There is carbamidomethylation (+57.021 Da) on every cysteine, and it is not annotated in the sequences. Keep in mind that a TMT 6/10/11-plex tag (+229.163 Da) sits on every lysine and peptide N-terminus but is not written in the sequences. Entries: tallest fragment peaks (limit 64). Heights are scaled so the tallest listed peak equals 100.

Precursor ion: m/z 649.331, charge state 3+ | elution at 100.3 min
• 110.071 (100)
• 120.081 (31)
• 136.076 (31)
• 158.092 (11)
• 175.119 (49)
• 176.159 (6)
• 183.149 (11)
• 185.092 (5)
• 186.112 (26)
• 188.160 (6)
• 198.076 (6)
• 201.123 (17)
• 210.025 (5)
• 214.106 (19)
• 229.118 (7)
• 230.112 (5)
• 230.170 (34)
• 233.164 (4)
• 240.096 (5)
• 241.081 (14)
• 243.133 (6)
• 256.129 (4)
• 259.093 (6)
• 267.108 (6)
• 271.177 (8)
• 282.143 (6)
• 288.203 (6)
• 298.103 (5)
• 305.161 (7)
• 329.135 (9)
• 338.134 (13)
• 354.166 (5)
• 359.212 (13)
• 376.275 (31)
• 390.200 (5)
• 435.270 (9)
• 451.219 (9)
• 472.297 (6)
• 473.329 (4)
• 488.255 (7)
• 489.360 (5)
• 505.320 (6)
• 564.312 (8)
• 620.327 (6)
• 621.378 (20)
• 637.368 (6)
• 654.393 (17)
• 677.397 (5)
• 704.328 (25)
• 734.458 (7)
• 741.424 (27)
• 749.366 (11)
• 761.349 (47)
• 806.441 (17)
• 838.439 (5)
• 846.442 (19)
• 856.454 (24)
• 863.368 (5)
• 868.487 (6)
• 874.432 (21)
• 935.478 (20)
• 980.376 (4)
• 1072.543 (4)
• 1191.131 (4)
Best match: EETDGLHEELEFIR
Reliability: almost certain, 99%
Chemical formula: C82[13C]4H133N20[15N]O30 | Monoisotopic mass: 1944.9632 Da | Protein: Microtubule-actin cross-linking factor 1, isoforms 6/7 (MACF1, O94854) | Residues: 2179-2192 | Taxon: Homo sapiens | Measured neutral mass: 1944.971 Da | Order not fixed by the main ion series: T3-D4
What each peak is: y1 +R at 175.119, y2 +I at 288.203, y3 +F at 435.270, y4 +E at 564.312, y5 +L at 677.397, y6 +E at 806.441, y7 +E at 935.478, y8 +H at 1072.543, b1 +E at 359.212, b2 +E at 488.255, b4 +TD at 704.328, b5 +G at 761.349, b6 +L at 874.432, y1-NH3 at 158.092, y2-NH3 at 271.177, a6 at 846.442, int. EE-H2O at 241.081, int. EL at 243.133, int. EE at 259.093, int. HE at 267.108, int. LEF at 390.200, H immonium at 110.071, F immonium at 120.081, cleaved tag at 230.170

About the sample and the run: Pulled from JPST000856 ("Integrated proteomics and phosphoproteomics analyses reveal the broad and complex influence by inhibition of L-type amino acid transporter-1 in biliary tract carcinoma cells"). Sampled organism(s): Homo sapiens. The peptides result from digestion with trypsin. Acquisition was done on Q Exactive.